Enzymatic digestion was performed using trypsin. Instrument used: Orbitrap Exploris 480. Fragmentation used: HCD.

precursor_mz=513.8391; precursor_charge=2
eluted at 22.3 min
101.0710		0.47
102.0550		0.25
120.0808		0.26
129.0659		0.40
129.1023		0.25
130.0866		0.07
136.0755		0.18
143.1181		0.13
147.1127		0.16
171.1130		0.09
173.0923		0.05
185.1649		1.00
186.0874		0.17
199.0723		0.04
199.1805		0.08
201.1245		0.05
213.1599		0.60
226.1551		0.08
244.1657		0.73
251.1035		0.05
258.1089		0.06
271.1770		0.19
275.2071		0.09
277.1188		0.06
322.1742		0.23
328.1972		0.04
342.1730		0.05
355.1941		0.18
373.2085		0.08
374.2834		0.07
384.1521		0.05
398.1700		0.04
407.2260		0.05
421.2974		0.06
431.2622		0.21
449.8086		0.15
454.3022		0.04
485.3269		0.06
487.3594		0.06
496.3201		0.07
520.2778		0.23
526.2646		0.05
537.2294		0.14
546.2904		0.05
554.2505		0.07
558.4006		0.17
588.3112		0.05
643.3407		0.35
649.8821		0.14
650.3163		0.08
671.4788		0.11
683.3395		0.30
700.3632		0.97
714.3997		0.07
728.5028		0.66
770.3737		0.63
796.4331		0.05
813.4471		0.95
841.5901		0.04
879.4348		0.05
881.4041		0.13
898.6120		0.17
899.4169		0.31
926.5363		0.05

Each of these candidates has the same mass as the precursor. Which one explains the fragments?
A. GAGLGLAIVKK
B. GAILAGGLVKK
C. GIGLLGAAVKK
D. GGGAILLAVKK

A; GAGLGLAIVKK.

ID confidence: 99%
Annotated peaks: 101.0710 a2, 129.0659 b2, 129.1023 y1-18, 130.0866 y1-17, 147.1127 y1, 186.0874 b3, 275.2071 y2, 421.2974 y8(2+), 449.8086 y9(2+), 485.3269 y10(2+), 487.3594 y4, 558.4006 y5, 671.4788 y6, 728.5028 y7, 841.5901 y8, 898.6120 y9
Likely interfering peptide: VIIGPDGNIK, 2+, precursor 513.31. Ions: 213.1599 b2, 431.2622 y4, 546.2904 y5, 643.3407 y6, 700.3632 y7, 813.4471 y8, 926.5363 y9